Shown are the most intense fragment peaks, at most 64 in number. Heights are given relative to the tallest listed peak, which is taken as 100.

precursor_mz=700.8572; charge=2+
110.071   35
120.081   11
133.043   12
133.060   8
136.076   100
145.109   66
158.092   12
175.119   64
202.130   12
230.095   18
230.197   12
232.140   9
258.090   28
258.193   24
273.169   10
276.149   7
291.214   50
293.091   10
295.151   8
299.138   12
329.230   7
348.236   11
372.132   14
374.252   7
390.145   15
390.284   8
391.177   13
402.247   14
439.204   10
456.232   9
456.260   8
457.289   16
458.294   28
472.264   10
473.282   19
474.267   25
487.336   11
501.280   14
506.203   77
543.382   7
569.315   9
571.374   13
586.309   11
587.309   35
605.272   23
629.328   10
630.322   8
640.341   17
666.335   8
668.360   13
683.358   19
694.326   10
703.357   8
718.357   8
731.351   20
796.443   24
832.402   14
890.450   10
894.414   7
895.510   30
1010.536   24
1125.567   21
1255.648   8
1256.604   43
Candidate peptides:
1) (+144.10)-MDDVINISGHR, firm, 99%
Calculated monoisotopic mass: 1399.7000 Da
Error: -0.1 ppm
Share of listed intensity explained: 39%
Organism: Mus musculus
Measured neutral mass: 1399.700 Da
Order not fixed by the main ion series: S8-H10
Interpreted peaks:
m/z 110.071: immonium H
m/z 145.109: cleaved tag
m/z 158.092: y1-NH3
m/z 175.119: y1
m/z 276.149: b1
m/z 295.151: y2-NH3
m/z 391.177: b2
m/z 439.204: y4-NH3
m/z 456.232: y4
m/z 506.203: b3
m/z 569.315: y5
m/z 605.272: b4
m/z 666.335: y6-NH3
m/z 683.358: y6
m/z 718.357: b5
m/z 796.443: y7
m/z 832.402: b6
m/z 895.510: y8
m/z 1010.536: y9
m/z 1125.567: y10

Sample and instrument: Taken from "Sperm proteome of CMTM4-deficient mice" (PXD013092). The sample was sourced from Mus musculus. The sample: material: sperm; itraq mix: Cmtm4 knockout and wild type. The proteins had been digested by trypsin. The data come from Q Exactive.